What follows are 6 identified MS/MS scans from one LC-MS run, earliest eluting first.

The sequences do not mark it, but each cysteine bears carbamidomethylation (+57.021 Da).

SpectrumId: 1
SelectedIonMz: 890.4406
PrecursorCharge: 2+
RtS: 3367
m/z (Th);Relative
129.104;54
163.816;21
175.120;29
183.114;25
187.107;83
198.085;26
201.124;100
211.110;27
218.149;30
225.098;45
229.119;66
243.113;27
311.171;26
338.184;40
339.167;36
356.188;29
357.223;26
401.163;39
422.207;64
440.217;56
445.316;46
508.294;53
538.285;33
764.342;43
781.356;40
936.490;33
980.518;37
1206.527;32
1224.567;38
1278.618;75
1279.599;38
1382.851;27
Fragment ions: 218.15 y2 +AK, 445.32 y4 +KV, 980.52 y9, 1224.57 y11 +ED, 243.11 b2 +QN, 356.19 b3 +L, 129.10 y1-H2O, 201.12 y2-NH3, 225.10 b2-H2O, 338.18 b3-H2O, 339.17 b3-NH3, 440.22 b4-NH3
Putative IDs:
#1 QNLTVEDGTDFDKVAK (confidence 90%)
Chemical formula: C76H122N20O29; Matched intensity: 40%; Bonds covered: 6 of 15; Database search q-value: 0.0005; Protein's organism: Streptococcus pneumoniae

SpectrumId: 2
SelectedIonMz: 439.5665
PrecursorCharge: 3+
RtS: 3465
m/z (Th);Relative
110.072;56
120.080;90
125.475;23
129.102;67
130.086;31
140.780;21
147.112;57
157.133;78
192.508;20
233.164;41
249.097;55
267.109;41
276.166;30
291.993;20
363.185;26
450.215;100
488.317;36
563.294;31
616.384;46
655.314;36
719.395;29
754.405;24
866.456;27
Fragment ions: 147.11 y1 +K, 363.19 y3 +SE, 450.22 y4 +S, 563.29 y5 +L, 719.40 y7 +GV, 866.46 y8 +F, 655.31 b6, 129.10 y1-H2O, 130.09 y1-NH3, 157.13 a2, 110.07 imm(H), 120.08 imm(F)
Putative IDs:
#1 ALEHFGVLSSEK (confidence 99%)
Chemical formula: C59H93N15O19; Matched intensity: 64%; Bonds covered: 7 of 11; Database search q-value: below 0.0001; Protein's organism: Streptococcus pneumoniae

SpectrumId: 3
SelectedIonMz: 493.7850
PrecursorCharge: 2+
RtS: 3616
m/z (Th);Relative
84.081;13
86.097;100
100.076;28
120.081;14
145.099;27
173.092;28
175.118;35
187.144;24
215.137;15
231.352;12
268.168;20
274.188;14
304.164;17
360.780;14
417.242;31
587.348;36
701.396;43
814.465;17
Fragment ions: 175.12 y1 +R, 304.16 y2 +E, 417.24 y3 +L, 587.35 y5 +GI, 701.40 y6 +N, 814.47 y7 +L, 173.09 b2 +AT, 268.17 b3-H2O, 145.10 a2, 187.14 internal-TL-CO, 215.14 internal-TL, 86.10 imm(L/I)
Putative IDs:
#1 ATLNGILER (confidence 99%)
Chemical formula: C42H75N13O14; Matched intensity: 81%; Bonds covered: 6 of 8; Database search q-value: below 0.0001; Protein's organism: Streptococcus pneumoniae

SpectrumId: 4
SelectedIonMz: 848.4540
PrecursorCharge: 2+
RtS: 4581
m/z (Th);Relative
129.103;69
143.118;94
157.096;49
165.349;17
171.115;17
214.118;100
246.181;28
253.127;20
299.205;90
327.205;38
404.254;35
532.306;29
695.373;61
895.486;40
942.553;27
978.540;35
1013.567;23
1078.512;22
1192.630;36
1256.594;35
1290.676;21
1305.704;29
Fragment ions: 246.18 y2 +VK, 404.25 y4 +SA, 532.31 y6 +GA, 695.37 y7 +Y, 895.49 y9 +SL, 157.10 b2 +GV, 214.12 b3 +G, 327.21 b4 +I, 299.21 y3-H2O, 1305.70 y13-CH4SO, 129.10 a2
Putative IDs:
#1 GVGIIDVM(ox)SLYGASAVK (confidence 99%)
Chemical formula: C75H126N18O24S; Matched intensity: 62%; Bonds covered: 8 of 16; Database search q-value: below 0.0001; Protein's organism: Streptococcus pneumoniae

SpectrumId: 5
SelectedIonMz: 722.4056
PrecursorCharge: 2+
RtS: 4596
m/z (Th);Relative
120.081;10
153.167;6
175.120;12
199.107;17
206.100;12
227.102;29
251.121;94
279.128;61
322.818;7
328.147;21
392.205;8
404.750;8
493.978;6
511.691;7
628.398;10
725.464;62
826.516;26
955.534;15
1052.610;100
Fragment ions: 175.12 y1 +R, 725.46 y7, 826.52 y8 +T, 1052.61 y10 +PE, 392.21 b3 +MFL, 404.75 y8-H2O++, 251.12 a2, 199.11 internal-TP, 227.10 internal-PE, 120.08 imm(F)
Putative IDs:
#1 MFLPETPAVIVAR (confidence 90%)
Chemical formula: C67H110N16O17S; Matched intensity: 72%; Bonds covered: 4 of 12; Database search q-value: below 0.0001; Protein's organism: Streptococcus pneumoniae

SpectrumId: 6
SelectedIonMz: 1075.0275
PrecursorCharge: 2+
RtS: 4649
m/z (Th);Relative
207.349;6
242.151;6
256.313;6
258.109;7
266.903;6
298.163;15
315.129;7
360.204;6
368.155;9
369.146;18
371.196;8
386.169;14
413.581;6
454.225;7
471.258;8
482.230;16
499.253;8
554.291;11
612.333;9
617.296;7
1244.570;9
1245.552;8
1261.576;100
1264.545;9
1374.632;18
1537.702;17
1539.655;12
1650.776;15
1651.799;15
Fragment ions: 360.20 y3 +NAR, 1261.58 y12, 1374.63 y13 +I, 1537.70 y14 +Y, 1650.78 y15 +L, 315.13 b3 +QAD, 386.17 b4 +A, 499.25 b5 +I, 612.33 b6 +L, 368.16 b4-H2O, 369.15 b4-NH3, 482.23 b5-NH3, 471.26 a5, 258.11 internal-ADA
Putative IDs:
#1 QADAILYIPGGYFGEGHNAR (confidence 90%)
Chemical formula: C97H141N27O29; Matched intensity: 66%; Bonds covered: 7 of 19; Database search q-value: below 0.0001; Protein's organism: Streptococcus pneumoniae

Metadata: Species listed for the study: Streptococcus pneumoniae TIGR4 and Streptococcus pneumoniae D39. Filtered lysates separated on Superdex 75 SEC; fractions 4-5 concentrated (10 kDa cutoff), run on 12% SDS-PAGE, Coomassie-stained bands excised and trypsin-digested; LC-MS/MS on Q Exactive HF. Recorded for this sample: strain: TIGR4; genotype: wild type; material: cell lysate; extract: size-exclusion fractions 4-5, >10 kDa, SDS-PAGE band. Proteolysis was carried out with trypsin. Instrument = Q Exactive HF.